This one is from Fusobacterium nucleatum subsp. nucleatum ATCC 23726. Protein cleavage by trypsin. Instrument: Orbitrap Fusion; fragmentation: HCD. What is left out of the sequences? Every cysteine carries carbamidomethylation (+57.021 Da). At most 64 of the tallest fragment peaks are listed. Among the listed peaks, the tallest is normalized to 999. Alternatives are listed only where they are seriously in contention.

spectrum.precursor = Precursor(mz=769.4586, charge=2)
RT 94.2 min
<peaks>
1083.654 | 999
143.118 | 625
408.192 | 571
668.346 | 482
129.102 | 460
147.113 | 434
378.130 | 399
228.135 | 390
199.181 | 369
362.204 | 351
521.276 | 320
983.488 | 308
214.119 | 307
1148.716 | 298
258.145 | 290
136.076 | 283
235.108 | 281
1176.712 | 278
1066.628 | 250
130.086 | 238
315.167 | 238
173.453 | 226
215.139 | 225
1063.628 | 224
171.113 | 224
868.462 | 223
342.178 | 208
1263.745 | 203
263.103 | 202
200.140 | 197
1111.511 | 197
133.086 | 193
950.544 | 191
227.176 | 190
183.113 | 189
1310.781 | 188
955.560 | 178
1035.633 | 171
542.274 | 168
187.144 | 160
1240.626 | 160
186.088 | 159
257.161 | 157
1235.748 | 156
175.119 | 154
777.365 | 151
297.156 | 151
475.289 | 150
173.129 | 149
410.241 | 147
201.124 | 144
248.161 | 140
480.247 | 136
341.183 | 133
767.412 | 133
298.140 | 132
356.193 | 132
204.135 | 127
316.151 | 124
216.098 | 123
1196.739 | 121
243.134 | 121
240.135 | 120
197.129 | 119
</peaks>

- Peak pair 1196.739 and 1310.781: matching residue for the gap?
  Gap of 114.042 observed, consistent with residue mass 114.043 for asparagine (N).

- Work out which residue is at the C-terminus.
  K, lysine.

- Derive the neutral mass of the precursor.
  First m/z − 1.00728, then × 2: 1536.903 Da.

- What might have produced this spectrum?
  1) GAVNLPLREILSQK | 99%

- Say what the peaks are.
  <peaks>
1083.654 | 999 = y9
143.118 | 625 = unassigned
408.192 | 571 = unassigned
668.346 | 482 = unassigned
129.102 | 460 = y1-18
147.113 | 434 = y1
378.130 | 399 = unassigned
228.135 | 390 = b3
199.181 | 369 = unassigned
362.204 | 351 = y3
521.276 | 320 = unassigned
983.488 | 308 = unassigned
214.119 | 307 = unassigned
1148.716 | 298 = a11
258.145 | 290 = y2-17
136.076 | 283 = unassigned
235.108 | 281 = unassigned
1176.712 | 278 = b11
1066.628 | 250 = y9-17
130.086 | 238 = y1-17
315.167 | 238 = unassigned
173.453 | 226 = unassigned
215.139 | 225 = unassigned
1063.628 | 224 = b10
171.113 | 224 = unassigned
868.462 | 223 = unassigned
342.178 | 208 = b4
1263.745 | 203 = b12
263.103 | 202 = unassigned
200.140 | 197 = a3
1111.511 | 197 = unassigned
133.086 | 193 = unassigned
950.544 | 191 = b9
227.176 | 190 = unassigned
183.113 | 189 = unassigned
1310.781 | 188 = y11
955.560 | 178 = unassigned
1035.633 | 171 = a10
542.274 | 168 = unassigned
187.144 | 160 = unassigned
1240.626 | 160 = unassigned
186.088 | 159 = unassigned
257.161 | 157 = y2-18
1235.748 | 156 = a12
175.119 | 154 = unassigned
777.365 | 151 = unassigned
297.156 | 151 = unassigned
475.289 | 150 = y4
173.129 | 149 = unassigned
410.241 | 147 = unassigned
201.124 | 144 = unassigned
248.161 | 140 = unassigned
480.247 | 136 = unassigned
341.183 | 133 = unassigned
767.412 | 133 = unassigned
298.140 | 132 = unassigned
356.193 | 132 = unassigned
204.135 | 127 = unassigned
316.151 | 124 = unassigned
216.098 | 123 = unassigned
1196.739 | 121 = y10
243.134 | 121 = unassigned
240.135 | 120 = unassigned
197.129 | 119 = unassigned
</peaks>
Probably co-isolated: GIQGSIDTVFLCTK (2+), giving 171.113 b2, 248.161 y2, 356.193 b4, 408.192 y3, 521.276 y4, 668.346 y5, 767.412 y6, 868.462 y7, 983.488 y8, 1240.626 y11